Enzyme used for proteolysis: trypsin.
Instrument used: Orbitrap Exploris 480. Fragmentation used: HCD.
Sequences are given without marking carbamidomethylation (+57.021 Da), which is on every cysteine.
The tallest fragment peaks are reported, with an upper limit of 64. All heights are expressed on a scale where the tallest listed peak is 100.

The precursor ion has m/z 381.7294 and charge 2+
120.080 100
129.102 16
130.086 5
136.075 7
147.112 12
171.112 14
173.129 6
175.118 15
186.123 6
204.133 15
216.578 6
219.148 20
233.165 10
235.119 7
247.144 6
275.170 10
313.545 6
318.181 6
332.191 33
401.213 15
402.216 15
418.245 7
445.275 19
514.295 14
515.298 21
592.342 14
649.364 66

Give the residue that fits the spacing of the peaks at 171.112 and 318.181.
Here the gap is 147.069, a match for phenylalanine (F) with its residue mass of 147.068.

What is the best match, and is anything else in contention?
{"IGFIGAGK": 0.99}

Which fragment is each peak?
[(120.080, "imm(F)"), (129.102, "y(1)-H2O"), (130.086, "y(1)-NH3"), (147.112, "y(1)"), (171.112, "b(2)"), (186.123, "y(2)-H2O"), (204.133, "y(2)"), (275.170, "y(3)"), (318.181, "b(3)"), (332.191, "y(4)"), (445.275, "y(5)"), (592.342, "y(6)"), (649.364, "y(7)")]

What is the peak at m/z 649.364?
The ion y(7) accounts for m/z 649.364: the last 7 residues (GFIGAGK), charge 1+.

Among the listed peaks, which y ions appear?
y1, y2, y3, y4, y5, y6 and y7.

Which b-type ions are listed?
b2 and b3.

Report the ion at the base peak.
mz=120.080; ion=imm(F); description=the immonium ion of phenylalanine